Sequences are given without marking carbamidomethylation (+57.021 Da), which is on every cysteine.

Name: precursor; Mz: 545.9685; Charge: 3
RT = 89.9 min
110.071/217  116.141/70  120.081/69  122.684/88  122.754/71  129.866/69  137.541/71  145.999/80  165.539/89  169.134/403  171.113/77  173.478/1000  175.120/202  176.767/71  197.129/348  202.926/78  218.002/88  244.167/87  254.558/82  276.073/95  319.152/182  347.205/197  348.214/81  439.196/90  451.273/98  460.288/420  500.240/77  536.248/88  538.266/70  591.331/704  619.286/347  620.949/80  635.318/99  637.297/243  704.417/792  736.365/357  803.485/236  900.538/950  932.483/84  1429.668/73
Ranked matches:
- TPATEHVPVIMLTAR 99%
Chemical formula: C72H122N20O21S | Error: +1.4 ppm | Intensity explained: 71% | Bond coverage: 9 of 14 | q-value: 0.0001 | Source protein: Phosphate regulon transcriptional regulatory protein PhoB (phoB, Q72D47) | Residues: 72-86 | Measured neutral mass: 1634.884 Da | Order taken from the database: T1-E5, T13-A14
Assignments:
immonium H 110.071
internal VP-28 169.134
a2 171.113
y1 175.120
internal VP 197.129
b6(2+) 319.152
y3 347.205
internal ATEH 439.196
y4 460.288
b5 500.240
internal PATEH 536.248
y5 591.331
b6-18 619.286
internal PATEHV 635.318
b6 637.297
y6 704.417
b7 736.365
y7 803.485
y8 900.538
b9 932.483

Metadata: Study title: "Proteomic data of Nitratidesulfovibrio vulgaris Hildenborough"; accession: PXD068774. Material from Nitratidesulfovibrio vulgaris str. Hildenborough was analysed. Sample conditions: strain: Hildenborough DSM 644; material: whole cell pellet; treatment: no sulfamethoxazole; dose: 0 µM; medium: hydrogen, acetate, sulfate; time: day 31, late stationary phase; extract: tryptic digest of crude extract. Proteolysis: trypsin. Mass spectrometer: Orbitrap Fusion. Fragmentation method: HCD.